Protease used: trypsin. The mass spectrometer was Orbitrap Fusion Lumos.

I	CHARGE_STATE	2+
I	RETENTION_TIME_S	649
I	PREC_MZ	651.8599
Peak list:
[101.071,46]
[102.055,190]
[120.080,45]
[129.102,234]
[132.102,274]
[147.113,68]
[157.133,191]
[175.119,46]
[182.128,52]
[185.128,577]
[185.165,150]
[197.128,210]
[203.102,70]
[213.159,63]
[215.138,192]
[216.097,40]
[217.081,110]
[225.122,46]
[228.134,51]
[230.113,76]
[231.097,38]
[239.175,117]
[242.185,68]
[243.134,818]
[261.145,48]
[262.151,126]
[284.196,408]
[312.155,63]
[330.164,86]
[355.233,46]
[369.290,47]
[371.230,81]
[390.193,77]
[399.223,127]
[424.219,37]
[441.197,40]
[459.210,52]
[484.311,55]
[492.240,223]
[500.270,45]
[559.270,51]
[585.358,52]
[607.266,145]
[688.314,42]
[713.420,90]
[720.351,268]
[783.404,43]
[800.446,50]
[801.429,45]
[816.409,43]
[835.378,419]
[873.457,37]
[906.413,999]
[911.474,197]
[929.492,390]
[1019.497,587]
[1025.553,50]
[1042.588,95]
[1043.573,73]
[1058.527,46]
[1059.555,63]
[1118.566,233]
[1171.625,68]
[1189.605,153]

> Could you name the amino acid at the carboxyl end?
Leucine or isoleucine (L/I)

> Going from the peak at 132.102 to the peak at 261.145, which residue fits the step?
Gap 129.043: glutamate (E), residue mass 129.043.

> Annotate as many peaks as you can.
132.10 -> y1 +L, 261.15 -> y2 +E, 242.19 -> b2 +IK, 371.23 -> b3 +E, 484.31 -> b4 +L, 585.36 -> b5 +T, 713.42 -> b6 +Q, 800.45 -> b7 +S, 929.49 -> b8 +E, 1042.59 -> b9 +L, 1171.63 -> b10 +E, 243.13 -> y2-H2O, 911.47 -> b8-H2O, 1025.55 -> b9-NH3, 312.16 -> int(SEL-H2O), 330.16 -> int(SEL), 459.21 -> int(SELE), 101.07 -> immonium Q, 102.06 -> immonium E

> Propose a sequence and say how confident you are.
IKELTQSELEL - 0.99

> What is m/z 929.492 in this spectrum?
The peak at m/z 929.492 is the ion b8, which here means the first 8 residues (IKELTQSE), charge 1+.